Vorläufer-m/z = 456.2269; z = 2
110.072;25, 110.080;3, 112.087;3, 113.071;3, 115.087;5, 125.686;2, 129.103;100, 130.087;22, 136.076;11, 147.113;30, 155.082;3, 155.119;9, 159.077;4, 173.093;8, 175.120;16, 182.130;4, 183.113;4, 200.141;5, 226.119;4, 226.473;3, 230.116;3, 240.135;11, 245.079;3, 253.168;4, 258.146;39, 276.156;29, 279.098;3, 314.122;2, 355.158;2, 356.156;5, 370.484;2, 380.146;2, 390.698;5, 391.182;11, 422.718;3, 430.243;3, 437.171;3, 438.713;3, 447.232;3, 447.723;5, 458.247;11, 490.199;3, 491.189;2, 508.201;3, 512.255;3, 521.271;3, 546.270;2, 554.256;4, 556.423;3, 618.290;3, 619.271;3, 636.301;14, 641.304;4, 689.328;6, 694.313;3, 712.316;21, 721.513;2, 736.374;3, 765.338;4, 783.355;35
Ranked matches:
  KAGTYDEK (high)
Mods: none | Elemental formula: C39H62N10O15 | Precursor mass error: -0.4 ppm | Share of listed intensity explained: 70% | Backbone bonds with an ion: 6 of 7 | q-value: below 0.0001 | Residues whose order the peaks leave open: G3-T4
Peaks accounted for: 129.10 = y1-H2O, 130.09 = y1-NH3, 136.08 = Imm-Y, 147.11 = y1, 159.08 = internal GT, 182.13 = b2-H2O, 183.11 = b2-NH3, 200.14 = b2, 230.12 = internal AGT, 240.14 = b3-NH3, 245.08 = internal DE, 258.15 = y2-H2O, 276.16 = y2, 279.10 = internal YD, 380.15 = internal TYD, 391.18 = y3, 437.17 = internal GTYD, 521.27 = b5, 554.26 = y4, 618.29 = b6-H2O, 619.27 = b6-NH3, 636.30 = b6, 694.31 = y6-H2O, 712.32 = y6, 765.34 = b7, 783.36 = y7

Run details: Proteolysis was carried out with trypsin. The spectra were recorded with HCD fragmentation.